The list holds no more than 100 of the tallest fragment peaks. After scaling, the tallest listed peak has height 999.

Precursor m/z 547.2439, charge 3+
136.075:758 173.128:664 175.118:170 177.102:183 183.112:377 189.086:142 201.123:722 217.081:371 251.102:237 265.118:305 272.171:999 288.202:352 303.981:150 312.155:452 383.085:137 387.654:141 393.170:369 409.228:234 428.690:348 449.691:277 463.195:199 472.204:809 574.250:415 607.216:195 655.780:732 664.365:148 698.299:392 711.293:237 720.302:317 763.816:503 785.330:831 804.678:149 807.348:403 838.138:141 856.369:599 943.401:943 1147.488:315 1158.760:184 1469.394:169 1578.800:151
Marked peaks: 175.118 [y1+] | 272.171 [y2+] | 409.228 [y3+] | 698.299 [y5+] | 785.330 [y6+] | 393.170 [y6++] | 856.369 [y7+] | 428.690 [y7++] | 943.401 [y8+] | 472.204 [y8++] | 1147.488 [y10+] | 574.250 [y10++] | 655.780 [y11++] | 720.302 [y12++] | 763.816 [y13++] | 201.123 [b2+] | 463.195 [y8-H2O++] | 711.293 [y12-H2O++] | 183.112 [b2-H2O+] | 312.155 [b3-H2O+] | 173.128 [a2+] | 189.086 [internal SE-CO] | 217.081 [internal SE] | 136.075 [imm. Y]
Proposed sequence: LSEYGFSASC(+57.02)EHPR (0.99)
Mods: carbamidomethylation on C10; Chemical formula: C70H102N20O24S; Precursor error: +0.1 ppm; Share of listed intensity explained: 78%; Cleavages seen: 11 of 13; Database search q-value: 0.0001; Precursor neutral mass: 1638.710 Da; Residues the ladder does not order: G5-F6, C10-E11

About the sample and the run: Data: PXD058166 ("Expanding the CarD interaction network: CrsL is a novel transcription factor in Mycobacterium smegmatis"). Sample: Mycolicibacterium smegmatis. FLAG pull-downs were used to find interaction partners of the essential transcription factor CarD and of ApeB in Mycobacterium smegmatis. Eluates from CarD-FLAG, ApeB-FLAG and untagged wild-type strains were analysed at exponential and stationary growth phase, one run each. Sample conditions: material: cells; genotype: ApeB-FLAG; treatment: anhydrotetracycline induction; dose: 10 ng/mL anhydrotetracycline; time: stationary phase (24 h); medium: Middlebrook 7H9 with 0.2% glycerol and 0.05% Tween 80; extract: anti-FLAG immunoprecipitation eluate. Protein cleavage by trypsin. Precursors were fragmented using HCD; instrument: Orbitrap Fusion Lumos.